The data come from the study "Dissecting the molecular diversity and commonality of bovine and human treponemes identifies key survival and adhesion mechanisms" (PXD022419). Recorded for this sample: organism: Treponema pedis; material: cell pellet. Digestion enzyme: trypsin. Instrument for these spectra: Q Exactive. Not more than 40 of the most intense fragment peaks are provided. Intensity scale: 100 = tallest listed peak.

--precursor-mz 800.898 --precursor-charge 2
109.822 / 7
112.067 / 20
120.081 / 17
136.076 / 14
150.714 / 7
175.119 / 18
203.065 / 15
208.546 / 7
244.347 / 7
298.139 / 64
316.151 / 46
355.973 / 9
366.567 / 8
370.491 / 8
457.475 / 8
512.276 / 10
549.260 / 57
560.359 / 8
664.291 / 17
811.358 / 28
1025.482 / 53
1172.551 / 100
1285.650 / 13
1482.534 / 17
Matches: {"DSLIFTLFDASSER": "99%"}
Modifications: none; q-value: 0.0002; Source protein: PilZ domain-containing protein (TPE_2242, S6A4S2); Residues: 151-164; Observed mass: 1599.781 Da; Order taken from the database: D1-S2, T6-L7, A10-E13
Annotation: 120.081: imm(F), 175.119: y1, 203.065: b2, 298.139: b3-H2O, 316.151: b3, 549.260: y5, 664.291: y6, 811.358: y7, 1025.482: y9, 1172.551: y10, 1285.650: y11